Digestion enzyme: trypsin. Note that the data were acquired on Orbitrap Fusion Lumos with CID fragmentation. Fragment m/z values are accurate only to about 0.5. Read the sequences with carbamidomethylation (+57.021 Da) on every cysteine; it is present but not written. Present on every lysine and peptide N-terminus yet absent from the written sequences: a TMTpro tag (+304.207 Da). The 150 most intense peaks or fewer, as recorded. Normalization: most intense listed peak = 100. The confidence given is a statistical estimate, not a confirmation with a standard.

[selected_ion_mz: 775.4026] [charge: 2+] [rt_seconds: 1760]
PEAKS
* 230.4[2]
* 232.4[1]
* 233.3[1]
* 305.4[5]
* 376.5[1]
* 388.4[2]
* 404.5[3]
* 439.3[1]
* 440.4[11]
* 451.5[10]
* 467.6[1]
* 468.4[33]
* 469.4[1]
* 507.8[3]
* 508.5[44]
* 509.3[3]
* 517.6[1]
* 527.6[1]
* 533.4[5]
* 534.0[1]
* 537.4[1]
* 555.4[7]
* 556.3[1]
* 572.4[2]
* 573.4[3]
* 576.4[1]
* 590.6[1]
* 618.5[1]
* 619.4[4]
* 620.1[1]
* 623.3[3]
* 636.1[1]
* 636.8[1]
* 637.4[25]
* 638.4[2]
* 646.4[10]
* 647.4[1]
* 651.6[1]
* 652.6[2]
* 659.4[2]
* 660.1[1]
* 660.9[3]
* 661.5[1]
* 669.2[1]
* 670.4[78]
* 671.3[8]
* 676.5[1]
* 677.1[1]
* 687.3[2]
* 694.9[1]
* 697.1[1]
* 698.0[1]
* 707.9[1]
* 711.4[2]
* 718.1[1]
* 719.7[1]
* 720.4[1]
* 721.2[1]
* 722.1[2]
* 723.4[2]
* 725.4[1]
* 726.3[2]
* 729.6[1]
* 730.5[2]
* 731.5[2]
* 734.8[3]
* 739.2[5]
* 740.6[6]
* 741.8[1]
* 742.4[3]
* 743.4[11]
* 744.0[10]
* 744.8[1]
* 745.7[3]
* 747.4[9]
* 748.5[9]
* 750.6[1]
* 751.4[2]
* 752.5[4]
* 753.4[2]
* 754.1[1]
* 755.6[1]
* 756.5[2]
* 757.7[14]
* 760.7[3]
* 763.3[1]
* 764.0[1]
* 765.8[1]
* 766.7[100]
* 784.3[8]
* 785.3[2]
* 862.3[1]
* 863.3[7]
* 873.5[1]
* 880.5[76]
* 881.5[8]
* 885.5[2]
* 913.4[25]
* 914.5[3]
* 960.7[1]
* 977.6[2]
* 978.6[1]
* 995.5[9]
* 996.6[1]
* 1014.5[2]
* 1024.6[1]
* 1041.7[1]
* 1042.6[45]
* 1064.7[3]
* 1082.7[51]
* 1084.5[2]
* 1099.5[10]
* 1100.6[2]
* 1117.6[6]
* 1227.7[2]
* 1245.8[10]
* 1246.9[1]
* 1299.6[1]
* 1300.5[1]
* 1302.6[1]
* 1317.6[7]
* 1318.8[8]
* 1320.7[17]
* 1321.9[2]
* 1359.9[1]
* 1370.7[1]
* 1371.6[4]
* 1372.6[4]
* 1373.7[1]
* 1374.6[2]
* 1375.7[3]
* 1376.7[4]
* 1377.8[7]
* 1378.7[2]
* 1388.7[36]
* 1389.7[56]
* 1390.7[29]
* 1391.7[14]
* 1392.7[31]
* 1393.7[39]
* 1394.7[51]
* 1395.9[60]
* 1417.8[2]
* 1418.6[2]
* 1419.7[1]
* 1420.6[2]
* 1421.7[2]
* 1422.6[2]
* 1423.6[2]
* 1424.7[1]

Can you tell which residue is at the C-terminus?
That is lysine (K).

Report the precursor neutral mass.
1548.791 Da, which is the difference m/z − 1.00728 multiplied by 2.

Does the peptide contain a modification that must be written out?
No modifications to list.

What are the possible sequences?
YSDNEEGK (confidence 0.99)

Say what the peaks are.
y1 +K	451.5
y2 +G	508.5
y3 +E	637.4
y5 +NE	880.5
y6 +D	995.5
y7 +S	1082.7
b1 +Y	468.4
b2 +S	555.4
b3 +D	670.4
b4 +N	784.3
b5 +E	913.4
b6 +E	1042.6
b7 +G	1099.5
y3-H2O	619.4
y6-H2O	977.6
y7-H2O	1064.7
a1	440.4
a4	756.5
a6	1014.5
prec-H2O^2+	766.7
b1 iso1	469.4
y2 iso1	509.3
b2 iso1	556.3
y3 iso1	638.4
b3 iso1	671.3
b4 iso1	785.3
y5 iso1	881.5
b5 iso1	914.5
y6-H2O iso1	978.6
y6 iso1	996.6
b7 iso1	1100.6